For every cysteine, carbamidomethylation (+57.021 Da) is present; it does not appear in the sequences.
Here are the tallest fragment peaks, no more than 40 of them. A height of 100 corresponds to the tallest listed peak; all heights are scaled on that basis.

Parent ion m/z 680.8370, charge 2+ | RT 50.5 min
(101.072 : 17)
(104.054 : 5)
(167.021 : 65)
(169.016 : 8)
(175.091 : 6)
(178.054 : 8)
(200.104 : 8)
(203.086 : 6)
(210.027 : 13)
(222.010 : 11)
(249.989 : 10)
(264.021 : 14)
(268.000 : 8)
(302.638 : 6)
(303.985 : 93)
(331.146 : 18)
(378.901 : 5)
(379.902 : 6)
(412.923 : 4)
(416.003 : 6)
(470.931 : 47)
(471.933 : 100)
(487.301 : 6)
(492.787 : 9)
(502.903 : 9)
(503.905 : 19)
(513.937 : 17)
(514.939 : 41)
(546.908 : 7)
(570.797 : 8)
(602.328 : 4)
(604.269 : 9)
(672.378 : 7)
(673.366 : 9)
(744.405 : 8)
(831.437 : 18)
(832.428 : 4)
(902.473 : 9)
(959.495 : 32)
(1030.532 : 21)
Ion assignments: [(101.072, "Imm-Q"), (104.054, "Imm-M"), (175.091, "a2"), (200.104, "AGA internal"), (203.086, "b2"), (331.146, "b3"), (487.301, "y4"), (570.797, "y12-H2O(2+)"), (602.328, "y5"), (673.366, "y6"), (744.405, "y7"), (831.437, "y8"), (902.473, "y9"), (959.495, "y10"), (1030.532, "y11")]
Suggested sequence: MAQAGASAADVVNR (prob. 99%)
Mods: none
Calculated mass: 1359.6565 Da
Cleavages seen: 9 of 13
Precursor neutral mass: 1359.659 Da
Order not shown by the fragments: M1-A2, V11-R14

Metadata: The protein sample was treated with trypsin for digestion. The spectra were recorded on Q Exactive.